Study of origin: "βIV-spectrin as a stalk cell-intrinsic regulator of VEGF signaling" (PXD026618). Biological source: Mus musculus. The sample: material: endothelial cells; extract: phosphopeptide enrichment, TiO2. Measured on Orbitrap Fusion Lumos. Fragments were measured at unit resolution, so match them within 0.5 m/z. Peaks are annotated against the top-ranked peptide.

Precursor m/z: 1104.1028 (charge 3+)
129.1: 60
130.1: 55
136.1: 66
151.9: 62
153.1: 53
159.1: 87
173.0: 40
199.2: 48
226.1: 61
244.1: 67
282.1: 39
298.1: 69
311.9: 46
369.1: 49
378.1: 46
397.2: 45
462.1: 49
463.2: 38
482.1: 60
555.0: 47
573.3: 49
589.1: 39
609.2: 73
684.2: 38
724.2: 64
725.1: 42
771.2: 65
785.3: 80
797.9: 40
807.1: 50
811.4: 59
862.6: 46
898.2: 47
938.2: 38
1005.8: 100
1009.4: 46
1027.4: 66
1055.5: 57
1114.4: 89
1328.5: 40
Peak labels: no ion series assigned
Suggested sequence: not identified
Observed mass: 3309.287 Da